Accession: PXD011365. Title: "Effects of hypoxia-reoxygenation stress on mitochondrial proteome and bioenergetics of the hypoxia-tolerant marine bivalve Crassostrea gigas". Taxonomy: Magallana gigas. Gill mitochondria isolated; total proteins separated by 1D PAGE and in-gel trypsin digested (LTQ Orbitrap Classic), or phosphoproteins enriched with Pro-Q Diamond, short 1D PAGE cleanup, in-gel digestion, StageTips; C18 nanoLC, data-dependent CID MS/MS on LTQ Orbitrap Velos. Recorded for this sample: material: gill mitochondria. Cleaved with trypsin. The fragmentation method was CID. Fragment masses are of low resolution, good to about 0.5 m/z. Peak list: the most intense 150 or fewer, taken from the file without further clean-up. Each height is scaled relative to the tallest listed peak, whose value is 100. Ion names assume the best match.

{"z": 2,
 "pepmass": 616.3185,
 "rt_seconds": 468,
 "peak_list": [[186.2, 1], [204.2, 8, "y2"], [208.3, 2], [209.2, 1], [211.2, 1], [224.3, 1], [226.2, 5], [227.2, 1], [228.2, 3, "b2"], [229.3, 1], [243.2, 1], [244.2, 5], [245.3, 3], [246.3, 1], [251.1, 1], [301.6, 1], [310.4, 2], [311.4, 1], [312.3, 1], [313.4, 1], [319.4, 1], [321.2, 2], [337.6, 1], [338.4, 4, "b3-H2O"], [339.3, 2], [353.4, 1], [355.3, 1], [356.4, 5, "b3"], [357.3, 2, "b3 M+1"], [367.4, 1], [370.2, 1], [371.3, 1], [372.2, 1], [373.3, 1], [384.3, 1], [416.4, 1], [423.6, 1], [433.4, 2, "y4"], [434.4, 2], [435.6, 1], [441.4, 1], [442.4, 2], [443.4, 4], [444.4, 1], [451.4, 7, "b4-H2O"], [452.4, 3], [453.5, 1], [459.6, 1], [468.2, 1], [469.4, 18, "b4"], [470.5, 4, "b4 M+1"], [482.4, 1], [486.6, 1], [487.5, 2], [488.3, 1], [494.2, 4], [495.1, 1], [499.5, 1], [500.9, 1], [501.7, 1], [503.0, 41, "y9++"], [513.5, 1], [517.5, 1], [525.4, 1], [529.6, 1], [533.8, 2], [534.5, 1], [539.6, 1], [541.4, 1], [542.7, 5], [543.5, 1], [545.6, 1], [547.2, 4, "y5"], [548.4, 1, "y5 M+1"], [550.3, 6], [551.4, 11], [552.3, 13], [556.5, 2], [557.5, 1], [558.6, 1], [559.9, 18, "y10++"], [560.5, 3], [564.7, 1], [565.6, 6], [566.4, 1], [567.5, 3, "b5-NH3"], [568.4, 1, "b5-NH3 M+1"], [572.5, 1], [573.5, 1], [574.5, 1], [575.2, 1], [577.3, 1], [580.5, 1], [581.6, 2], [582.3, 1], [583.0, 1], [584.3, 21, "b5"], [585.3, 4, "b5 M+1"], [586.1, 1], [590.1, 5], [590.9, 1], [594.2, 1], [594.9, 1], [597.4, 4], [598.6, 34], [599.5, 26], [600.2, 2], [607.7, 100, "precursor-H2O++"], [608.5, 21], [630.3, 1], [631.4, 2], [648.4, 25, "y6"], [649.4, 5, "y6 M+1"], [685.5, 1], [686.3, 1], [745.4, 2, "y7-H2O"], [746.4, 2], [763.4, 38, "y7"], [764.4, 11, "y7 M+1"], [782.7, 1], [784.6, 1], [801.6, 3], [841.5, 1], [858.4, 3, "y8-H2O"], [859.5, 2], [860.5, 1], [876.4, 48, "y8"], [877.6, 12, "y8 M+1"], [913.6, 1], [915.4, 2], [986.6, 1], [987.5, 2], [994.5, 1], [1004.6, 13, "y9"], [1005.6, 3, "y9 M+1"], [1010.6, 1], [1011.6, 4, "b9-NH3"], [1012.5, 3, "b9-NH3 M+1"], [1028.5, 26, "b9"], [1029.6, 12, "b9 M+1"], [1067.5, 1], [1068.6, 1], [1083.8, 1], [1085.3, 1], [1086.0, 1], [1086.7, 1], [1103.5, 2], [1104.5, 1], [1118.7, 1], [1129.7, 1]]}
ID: INKLDTNNDGK (0.99)
Mods: none
Share of listed intensity explained: 62%
Bonds covered: 8 of 10
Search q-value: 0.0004
Precursor neutral mass: 1230.622 Da